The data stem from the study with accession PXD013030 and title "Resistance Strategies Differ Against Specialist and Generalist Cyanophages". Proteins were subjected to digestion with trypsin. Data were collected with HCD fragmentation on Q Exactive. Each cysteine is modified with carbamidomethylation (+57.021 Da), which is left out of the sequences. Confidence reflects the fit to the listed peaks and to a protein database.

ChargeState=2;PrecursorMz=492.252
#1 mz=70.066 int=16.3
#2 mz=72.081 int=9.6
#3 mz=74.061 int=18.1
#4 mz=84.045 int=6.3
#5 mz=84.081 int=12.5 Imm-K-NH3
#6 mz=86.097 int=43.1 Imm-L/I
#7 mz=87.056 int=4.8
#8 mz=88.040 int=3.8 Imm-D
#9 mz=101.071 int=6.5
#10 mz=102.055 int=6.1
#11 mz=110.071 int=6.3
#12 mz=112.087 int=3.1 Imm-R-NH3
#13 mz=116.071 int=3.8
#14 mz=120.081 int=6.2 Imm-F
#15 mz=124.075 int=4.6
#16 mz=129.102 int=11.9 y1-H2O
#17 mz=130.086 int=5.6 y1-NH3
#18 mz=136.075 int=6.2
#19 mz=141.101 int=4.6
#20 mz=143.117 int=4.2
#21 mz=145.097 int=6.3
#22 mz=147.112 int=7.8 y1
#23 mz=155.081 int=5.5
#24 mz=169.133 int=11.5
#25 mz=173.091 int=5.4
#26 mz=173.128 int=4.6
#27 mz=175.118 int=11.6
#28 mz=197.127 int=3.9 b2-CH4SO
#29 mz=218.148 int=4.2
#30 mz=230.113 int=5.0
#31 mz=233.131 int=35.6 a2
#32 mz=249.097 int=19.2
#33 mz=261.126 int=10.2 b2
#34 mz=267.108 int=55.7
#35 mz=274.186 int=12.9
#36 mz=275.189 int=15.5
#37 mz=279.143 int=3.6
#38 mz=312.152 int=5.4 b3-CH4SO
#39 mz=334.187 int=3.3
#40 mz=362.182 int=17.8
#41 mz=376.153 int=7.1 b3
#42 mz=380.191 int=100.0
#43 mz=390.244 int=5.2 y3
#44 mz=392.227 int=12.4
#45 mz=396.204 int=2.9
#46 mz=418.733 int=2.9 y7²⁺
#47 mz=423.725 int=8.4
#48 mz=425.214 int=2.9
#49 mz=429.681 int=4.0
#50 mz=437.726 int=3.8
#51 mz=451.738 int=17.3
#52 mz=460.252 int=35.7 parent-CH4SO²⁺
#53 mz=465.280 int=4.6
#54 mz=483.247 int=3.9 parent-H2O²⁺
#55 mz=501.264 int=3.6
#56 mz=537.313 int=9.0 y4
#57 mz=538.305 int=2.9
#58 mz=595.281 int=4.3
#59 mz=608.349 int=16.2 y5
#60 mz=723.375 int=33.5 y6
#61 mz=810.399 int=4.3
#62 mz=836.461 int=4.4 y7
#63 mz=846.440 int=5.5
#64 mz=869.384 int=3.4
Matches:
  M[Oxidation]LDAFSRK | 0.99
Elemental formula: C42H70N12O13S
Theoretical neutral mass: 982.4906 Da
Explained intensity: 37%
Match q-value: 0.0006
Neutral mass: 982.489 Da
Stretches of unproven order: S6-R7